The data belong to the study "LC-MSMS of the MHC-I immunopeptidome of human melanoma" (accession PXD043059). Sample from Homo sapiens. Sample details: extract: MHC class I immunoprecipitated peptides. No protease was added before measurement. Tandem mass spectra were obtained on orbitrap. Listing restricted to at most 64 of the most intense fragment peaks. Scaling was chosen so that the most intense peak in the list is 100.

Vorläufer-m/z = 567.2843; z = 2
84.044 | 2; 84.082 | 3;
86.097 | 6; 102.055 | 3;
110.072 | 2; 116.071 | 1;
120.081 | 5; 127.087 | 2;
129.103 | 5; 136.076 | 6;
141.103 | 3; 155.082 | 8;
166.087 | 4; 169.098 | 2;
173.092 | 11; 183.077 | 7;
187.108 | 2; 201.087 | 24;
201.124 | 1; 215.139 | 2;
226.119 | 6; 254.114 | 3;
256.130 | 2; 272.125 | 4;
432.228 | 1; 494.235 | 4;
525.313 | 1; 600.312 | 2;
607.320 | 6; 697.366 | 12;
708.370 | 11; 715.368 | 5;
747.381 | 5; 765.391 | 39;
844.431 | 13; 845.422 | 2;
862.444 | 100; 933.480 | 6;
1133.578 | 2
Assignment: EAAPGTIRGDF
Confidence: 0.99
Chemical formula: C49H76N14O17 | Precursor error: +2.4 ppm | Explained intensity: 87% | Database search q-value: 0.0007 | Protein: Nucleoside diphosphate kinase, mitochondrial (NME4, O00746) | Position in protein: 131-141 | Residues the ladder does not order: E1-A2, R8-D10
Explained peaks: 84.044 immonium E-H2O | 86.097 immonium L/I | 102.055 a1 | 120.081 immonium F | 127.087 internal-PG-CO | 141.103 internal-AP-CO | 155.082 internal-PG | 166.087 y1 | 169.098 internal-AP | 173.092 a2 | 183.077 b2-H2O | 201.087 b2 | 215.139 internal-TI | 226.119 internal-APG | 254.114 b3-H2O | 256.130 internal-PGT | 272.125 b3 | 494.235 y4 | 525.313 internal-PGTIR | 607.320 y5 | 708.370 y6 | 747.381 y7-H2O | 765.391 y7 | 844.431 y8-H2O | 845.422 y8-NH3 | 862.444 y8 | 933.480 y9